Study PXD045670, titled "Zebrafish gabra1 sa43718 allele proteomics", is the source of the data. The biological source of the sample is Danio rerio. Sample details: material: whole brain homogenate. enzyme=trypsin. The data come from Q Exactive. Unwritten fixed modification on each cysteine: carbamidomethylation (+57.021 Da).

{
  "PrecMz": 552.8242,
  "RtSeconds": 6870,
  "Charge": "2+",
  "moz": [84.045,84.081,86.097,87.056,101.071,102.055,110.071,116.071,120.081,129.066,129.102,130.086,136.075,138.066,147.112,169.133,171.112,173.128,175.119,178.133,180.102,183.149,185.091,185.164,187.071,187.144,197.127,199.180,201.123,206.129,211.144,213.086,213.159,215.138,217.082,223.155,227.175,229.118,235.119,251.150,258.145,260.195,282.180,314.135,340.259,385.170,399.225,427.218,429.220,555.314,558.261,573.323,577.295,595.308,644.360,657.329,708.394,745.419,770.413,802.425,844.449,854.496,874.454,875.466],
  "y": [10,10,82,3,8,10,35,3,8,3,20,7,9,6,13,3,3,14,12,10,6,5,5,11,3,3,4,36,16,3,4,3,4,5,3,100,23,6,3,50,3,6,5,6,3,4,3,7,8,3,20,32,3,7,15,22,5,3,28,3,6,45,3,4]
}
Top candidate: HIPIAPSEIK
Reliability: high, 99%
Competing matches: none in contention
PTMs: none
Elemental formula: C51H85N13O14
Theoretical neutral mass: 1103.6339 Da
Matched intensity: 60%
Residues the ladder does not order: H1-I2, P3-I4, P6-E8
Peak annotations: y1 at 147.112, y2 at 260.195, y5 at 573.323, y6 at 644.360, y8 at 854.496, b2 at 251.150, y1-H2O at 129.102, y1-NH3 at 130.086, y5-H2O at 555.314, a2 at 223.155, int(IP-CO) at 183.149, int(PS) at 185.091, int(IP) at 211.144, int(SE) at 217.082, int(PIA) at 282.180, int(PSE) at 314.135, int(APSE) at 385.170, int(PSEI) at 427.218, int(PIAPSE) at 595.308, Imm-E-H2O at 84.045, Imm-K-NH3 at 84.081, Imm-L/I at 86.097, Imm-E at 102.055, Imm-H at 110.071